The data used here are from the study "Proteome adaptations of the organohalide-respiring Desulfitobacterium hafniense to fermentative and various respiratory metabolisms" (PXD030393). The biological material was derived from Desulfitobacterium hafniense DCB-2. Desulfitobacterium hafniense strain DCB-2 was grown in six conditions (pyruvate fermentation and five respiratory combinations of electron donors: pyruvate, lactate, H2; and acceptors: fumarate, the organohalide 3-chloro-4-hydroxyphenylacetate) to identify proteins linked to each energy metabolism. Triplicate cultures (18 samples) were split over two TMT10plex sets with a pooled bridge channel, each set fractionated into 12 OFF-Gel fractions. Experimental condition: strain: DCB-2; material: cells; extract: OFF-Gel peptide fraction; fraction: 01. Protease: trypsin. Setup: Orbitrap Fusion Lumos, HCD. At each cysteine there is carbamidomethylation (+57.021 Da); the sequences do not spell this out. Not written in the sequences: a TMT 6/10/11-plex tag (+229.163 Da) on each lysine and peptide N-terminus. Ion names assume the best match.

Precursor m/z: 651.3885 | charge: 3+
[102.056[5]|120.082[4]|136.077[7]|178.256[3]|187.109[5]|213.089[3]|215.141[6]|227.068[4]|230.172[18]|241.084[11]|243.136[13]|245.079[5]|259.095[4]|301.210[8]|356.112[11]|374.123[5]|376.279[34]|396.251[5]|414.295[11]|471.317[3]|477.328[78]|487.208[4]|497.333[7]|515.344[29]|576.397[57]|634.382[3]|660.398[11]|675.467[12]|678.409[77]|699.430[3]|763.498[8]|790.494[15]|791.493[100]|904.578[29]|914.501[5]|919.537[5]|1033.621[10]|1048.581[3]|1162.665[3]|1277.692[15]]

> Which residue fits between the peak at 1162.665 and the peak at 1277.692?
Gap: 115.027 | Match: aspartate (D) | Residue mass: 115.027

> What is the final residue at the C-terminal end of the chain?
K, lysine.

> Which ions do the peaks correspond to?
376.28 (y1); 477.33 (y2); 576.40 (y3); 675.47 (y4); 790.49 (y5); 919.54 (y6); 1048.58 (y7); 301.21 (b1); 414.30 (b2); 515.34 (b3); 678.41 (b4); 791.49 (b5); 904.58 (b6); 1033.62 (b7); 1162.67 (b8); 1277.69 (b9); 497.33 (b3-H2O); 660.40 (b4-H2O); 763.50 (a5); 215.14 (internal LT); 227.07 (internal ED-H2O); 241.08 (internal EE-H2O); 243.14 (internal LE); 245.08 (internal ED); 259.10 (internal EE); 356.11 (internal EED-H2O); 374.12 (internal EED); 487.21 (internal LEED); 102.06 (immonium E); 136.08 (immonium Y); 230.17 (tag ion)

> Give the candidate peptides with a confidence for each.
ALTYLLEEDVVTK, probability 0.99

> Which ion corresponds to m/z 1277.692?
m/z 1277.692 is assigned as b9, that is, the first 9 residues (ALTYLLEED), charge 1+.

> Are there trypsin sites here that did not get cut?
None.

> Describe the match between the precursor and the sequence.
Calc. m/z 651.3834, error +7.8 ppm.

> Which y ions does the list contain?
y1, y2, y3, y4, y5, y6 and y7.